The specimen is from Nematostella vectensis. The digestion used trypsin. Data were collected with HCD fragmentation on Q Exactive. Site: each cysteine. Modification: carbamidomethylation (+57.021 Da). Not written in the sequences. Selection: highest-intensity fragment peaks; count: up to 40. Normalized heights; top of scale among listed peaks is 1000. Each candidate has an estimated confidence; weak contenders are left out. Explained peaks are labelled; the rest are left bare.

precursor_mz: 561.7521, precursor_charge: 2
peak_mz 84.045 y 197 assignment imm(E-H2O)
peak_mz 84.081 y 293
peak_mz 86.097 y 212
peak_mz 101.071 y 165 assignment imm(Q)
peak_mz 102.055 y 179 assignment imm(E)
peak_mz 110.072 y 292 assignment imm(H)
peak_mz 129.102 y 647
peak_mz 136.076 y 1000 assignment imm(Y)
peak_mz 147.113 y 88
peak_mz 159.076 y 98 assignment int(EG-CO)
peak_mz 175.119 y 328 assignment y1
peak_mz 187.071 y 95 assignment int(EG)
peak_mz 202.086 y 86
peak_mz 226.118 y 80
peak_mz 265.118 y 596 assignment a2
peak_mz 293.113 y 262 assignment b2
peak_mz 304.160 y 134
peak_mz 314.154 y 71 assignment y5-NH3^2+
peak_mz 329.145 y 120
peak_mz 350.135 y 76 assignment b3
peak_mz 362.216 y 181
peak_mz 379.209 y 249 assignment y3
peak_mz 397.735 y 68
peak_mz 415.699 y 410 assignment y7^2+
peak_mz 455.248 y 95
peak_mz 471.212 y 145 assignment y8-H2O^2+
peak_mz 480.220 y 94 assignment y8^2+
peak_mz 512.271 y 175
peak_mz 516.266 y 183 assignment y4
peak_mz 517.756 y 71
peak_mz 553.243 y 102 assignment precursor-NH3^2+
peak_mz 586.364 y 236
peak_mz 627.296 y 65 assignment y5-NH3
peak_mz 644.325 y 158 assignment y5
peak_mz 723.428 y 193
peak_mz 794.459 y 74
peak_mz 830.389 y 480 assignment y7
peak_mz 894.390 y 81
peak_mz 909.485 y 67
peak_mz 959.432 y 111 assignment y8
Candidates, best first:
1) YEGEQHGFR: 99%
Mods: none
Molecular formula: C49H67N15O16
Monoisotopic mass: 1121.4890 Da
Matched intensity: 65%
Organism: Nematostella vectensis
Residues whose order the peaks leave open: G7-F8